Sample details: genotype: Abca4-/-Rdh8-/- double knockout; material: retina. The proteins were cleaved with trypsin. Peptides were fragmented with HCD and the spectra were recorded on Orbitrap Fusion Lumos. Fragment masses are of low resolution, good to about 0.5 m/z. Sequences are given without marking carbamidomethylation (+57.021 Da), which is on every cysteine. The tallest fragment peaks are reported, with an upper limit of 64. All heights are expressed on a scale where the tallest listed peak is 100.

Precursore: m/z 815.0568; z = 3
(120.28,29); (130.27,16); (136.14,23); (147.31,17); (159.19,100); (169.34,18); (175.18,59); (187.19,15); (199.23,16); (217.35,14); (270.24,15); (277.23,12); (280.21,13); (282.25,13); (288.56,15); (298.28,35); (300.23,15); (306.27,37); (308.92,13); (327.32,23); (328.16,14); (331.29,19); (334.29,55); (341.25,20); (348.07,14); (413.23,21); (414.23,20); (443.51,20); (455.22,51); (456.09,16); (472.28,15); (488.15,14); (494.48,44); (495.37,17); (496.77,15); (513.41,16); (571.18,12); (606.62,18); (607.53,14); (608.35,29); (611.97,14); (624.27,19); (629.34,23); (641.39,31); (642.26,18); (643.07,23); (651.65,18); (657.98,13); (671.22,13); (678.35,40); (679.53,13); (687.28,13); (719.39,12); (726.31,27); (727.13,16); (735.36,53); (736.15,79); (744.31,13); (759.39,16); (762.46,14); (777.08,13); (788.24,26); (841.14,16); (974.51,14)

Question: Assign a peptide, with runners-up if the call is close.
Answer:
1) FWPTQQWPAEDTDYAIYLAK, almost certain

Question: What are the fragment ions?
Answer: 147.31 y1; 331.29 y3; 494.48 y4; 678.35 y6; 651.65 y11(2+); 735.36 y13(2+); 334.29 b2; 788.24 b6; 974.51 b7; 744.31 b12(2+); 413.23 b3-H2O; 306.27 a2; 136.14 Imm-Y; 159.19 Imm-W; 495.37 y4 M+1; 679.53 y6 M+1